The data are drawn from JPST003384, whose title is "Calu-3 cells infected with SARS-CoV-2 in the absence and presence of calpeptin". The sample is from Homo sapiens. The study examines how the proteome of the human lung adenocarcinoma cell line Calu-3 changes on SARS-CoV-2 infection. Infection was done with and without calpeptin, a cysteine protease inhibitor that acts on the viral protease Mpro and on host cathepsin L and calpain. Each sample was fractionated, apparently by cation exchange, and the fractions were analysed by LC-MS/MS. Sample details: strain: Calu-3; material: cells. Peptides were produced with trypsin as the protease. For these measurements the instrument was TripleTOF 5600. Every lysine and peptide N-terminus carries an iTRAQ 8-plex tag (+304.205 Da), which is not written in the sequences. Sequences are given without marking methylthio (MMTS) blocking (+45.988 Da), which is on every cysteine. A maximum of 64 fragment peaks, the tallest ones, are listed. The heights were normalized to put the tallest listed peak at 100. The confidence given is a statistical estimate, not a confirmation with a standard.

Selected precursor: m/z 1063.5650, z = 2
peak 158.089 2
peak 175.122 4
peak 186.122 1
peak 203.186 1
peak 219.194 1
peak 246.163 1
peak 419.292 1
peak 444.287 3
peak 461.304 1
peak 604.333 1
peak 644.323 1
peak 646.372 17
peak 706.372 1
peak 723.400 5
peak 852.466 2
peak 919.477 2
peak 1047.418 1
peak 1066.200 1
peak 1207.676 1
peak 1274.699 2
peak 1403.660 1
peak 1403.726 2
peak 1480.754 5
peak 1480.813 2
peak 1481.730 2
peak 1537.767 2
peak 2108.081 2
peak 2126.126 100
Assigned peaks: 646.37 [y6+] | 919.48 [y9+] | 1274.70 [y12+] | 1403.73 [y13+] | 723.40 [b3+] | 852.47 [b4+] | 1207.68 [b7+] | 1480.75 [b10+] | 1537.77 [b11+] | 706.37 [b3-NH3+] | 2126.13 [parent+]
Sequence: RFDEILEASDGIMVAR
Posterior probability: 0.90
Modifications: only the fixed ones; Formula: C85[13C]7H152N25[15N]O29S; Theoretical neutral mass: 2125.1144 Da; Precursor error: +0.5 ppm; Intensity explained: 83%; Observed mass: 2125.115 Da